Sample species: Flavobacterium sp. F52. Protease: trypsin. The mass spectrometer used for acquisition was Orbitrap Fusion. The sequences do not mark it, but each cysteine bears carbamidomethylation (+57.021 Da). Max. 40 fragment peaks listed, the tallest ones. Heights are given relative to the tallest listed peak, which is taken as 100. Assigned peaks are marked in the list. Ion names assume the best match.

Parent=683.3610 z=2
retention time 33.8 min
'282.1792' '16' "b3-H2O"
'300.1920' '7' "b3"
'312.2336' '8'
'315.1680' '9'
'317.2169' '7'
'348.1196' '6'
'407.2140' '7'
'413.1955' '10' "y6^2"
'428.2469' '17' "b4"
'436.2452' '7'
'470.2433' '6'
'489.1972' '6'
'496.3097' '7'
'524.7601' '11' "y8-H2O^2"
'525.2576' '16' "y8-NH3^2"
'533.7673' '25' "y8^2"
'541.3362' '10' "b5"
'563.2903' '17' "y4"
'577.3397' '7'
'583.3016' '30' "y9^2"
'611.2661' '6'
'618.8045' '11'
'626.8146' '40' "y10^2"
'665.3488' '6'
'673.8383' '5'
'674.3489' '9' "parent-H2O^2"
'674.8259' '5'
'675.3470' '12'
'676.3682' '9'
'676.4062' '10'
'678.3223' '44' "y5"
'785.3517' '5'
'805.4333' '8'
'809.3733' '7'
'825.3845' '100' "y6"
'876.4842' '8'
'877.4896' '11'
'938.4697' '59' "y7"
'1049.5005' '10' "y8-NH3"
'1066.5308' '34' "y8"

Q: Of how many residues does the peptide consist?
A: Its length is 11 residues.

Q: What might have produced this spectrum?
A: LSVQLFDEMKR
Chance of being right: 99%

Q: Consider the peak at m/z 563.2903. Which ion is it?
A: m/z: 563.2903 | Ion: y4 | Description: the last 4 residues (EMKR), charge 1+

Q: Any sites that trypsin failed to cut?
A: The enzyme failed to cut after K10, giving a count of 1.

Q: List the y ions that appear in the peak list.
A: y4, y5, y6, y7, y8, y9 and y10.